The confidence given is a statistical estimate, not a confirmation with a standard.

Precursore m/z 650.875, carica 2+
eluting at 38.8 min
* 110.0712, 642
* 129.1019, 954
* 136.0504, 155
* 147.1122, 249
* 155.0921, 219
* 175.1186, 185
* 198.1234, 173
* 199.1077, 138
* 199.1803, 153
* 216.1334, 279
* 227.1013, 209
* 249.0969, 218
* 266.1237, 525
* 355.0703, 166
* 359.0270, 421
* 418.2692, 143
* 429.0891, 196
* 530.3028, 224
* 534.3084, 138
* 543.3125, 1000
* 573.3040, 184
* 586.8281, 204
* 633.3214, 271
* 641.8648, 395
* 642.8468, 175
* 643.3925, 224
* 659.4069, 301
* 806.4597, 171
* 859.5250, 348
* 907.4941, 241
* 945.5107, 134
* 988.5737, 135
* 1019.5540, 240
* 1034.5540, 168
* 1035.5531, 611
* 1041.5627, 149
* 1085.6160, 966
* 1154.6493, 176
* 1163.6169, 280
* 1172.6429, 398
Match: KSPETVLQSAIK
Confidence: almost certain, 99%
PTMs: none
Theoretical neutral mass: 1299.7398 Da
Explained intensity: 52%
Source protein: Ubiquitin carboxyl-terminal hydrolase 25 (USP25, Q9UHP3)
Position in protein: 771-782
Neutral mass: 1299.735 Da
Peak annotations: 543.3125 (y10^2+), 1085.6160 (y10), 129.1019 (y1-H2O), 1172.6429 (y11), 641.8648 (p-H2O^2+), 859.5250 (y8), 659.4069 (y6), 216.1334 (b2), 147.1122 (y1), 227.1013 (int. PE), 586.8281 (y11^2+), 1154.6493 (b11), 198.1234 (b2-H2O), 1041.5627 (b10), 418.2692 (y4), 199.1077 (b2-NH3), 534.3084 (y10-H2O^2+), 988.5737 (y9)

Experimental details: Species of origin: Homo sapiens. Peptides were fragmented with HCD.